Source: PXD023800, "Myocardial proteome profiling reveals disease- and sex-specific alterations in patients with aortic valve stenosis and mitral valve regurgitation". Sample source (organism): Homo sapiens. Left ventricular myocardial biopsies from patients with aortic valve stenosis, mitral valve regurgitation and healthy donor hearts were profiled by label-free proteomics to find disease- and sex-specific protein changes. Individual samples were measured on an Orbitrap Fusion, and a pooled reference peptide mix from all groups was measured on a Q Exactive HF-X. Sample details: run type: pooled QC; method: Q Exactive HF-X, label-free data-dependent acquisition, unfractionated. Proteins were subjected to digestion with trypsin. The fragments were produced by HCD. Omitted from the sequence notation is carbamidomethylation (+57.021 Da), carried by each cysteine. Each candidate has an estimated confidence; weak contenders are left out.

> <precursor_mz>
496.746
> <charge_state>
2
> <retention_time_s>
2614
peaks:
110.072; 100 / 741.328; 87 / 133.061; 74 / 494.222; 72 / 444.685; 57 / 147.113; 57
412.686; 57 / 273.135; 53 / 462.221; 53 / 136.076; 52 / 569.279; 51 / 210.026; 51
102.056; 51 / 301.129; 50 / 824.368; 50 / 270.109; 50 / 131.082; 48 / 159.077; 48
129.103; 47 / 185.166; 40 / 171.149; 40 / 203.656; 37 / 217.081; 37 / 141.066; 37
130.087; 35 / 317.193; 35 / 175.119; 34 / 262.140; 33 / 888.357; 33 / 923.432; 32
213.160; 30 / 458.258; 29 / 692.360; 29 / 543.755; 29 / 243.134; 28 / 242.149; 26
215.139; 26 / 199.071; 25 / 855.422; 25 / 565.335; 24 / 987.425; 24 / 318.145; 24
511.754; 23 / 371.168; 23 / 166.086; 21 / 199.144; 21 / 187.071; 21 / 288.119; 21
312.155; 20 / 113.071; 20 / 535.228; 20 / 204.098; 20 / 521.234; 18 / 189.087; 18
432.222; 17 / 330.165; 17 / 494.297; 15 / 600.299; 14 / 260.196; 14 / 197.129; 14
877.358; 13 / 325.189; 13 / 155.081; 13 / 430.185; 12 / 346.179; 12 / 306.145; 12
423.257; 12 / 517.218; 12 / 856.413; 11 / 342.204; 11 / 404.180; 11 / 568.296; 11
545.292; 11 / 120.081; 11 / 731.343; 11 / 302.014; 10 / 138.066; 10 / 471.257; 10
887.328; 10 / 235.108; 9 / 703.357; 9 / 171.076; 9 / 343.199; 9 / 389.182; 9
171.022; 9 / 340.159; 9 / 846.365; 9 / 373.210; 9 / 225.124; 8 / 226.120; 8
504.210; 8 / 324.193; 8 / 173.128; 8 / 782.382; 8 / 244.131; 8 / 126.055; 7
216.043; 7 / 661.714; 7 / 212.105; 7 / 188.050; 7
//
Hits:
* HYFSPVDK, high, 99%
Share of listed intensity explained: 25%
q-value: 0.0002
Precursor neutral mass: 991.477 Da
Peptide ends: one end was not made by the enzyme
Residues the ladder does not order: P5-V6
Annotation:
immonium H	110.072
immonium F	120.081
y1-H2O	129.103
y1-NH3	130.087
immonium Y	136.076
y1	147.113
y2-H2O	244.131
y2	262.140
a2	273.135
b2	301.129
PVD internal	312.155
y3-H2O	343.199
b3-H2O	430.185
y4	458.258
b4-H2O	517.218
b4	535.228
y5	545.292
y6	692.360
a6	703.357
b6	731.343
b7	846.365
y7	855.422